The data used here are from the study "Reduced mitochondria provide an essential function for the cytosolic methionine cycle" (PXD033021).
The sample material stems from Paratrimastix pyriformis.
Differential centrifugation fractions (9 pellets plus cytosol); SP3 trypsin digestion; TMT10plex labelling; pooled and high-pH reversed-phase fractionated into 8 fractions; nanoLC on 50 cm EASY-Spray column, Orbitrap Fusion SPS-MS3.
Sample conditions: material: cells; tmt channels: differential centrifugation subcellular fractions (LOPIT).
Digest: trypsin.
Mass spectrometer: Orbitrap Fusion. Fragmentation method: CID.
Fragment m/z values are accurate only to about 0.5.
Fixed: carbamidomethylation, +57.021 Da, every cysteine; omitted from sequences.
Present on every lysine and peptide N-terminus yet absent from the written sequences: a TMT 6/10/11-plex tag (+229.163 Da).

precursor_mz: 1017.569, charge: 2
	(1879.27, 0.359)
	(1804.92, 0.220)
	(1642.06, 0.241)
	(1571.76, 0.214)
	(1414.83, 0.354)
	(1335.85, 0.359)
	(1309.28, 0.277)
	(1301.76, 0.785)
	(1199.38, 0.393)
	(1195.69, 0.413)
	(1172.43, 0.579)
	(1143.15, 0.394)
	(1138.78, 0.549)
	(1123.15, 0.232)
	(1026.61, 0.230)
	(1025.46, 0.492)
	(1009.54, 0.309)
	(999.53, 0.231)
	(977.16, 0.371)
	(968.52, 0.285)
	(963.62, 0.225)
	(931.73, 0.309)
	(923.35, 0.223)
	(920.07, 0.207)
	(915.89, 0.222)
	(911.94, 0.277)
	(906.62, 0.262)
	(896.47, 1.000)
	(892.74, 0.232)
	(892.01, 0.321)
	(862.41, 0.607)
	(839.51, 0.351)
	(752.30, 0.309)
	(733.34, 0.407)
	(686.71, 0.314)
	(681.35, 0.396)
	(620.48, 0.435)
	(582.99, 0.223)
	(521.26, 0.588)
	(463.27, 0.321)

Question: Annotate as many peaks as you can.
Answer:
mz,ion
463.27,y2 +SK
681.35,y4 +AF
752.30,y5 +A
839.51,y6 +S
896.47,y7 +G
1009.54,y8 +L
1172.43,y9 +Y
1301.76,y10 +E
1414.83,y11 +I
1642.06,y13 +QV
521.26,b2 +YQ
620.48,b3 +V
733.34,b4 +I
862.41,b5 +E
1025.46,b6 +Y
1138.78,b7 +L
1195.69,b8 +G
1571.76,b12
1026.61,b6 13C

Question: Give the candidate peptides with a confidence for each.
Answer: YQVIEYLGSAAFSK
Estimated confidence: 0.99
Other contenders: n/a

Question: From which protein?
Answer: Serine/threonine-protein kinase ppk5 (PAPYR_9378, A0ABQ8U8J0), residues 466 to 479.

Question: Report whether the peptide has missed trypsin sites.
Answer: Missed cleavages: none.

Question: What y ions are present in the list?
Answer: y2, y4, y5, y6, y7, y8, y9, y10, y11 and y13.

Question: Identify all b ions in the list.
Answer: b2, b3, b4, b5, b6, b7, b8 and b12.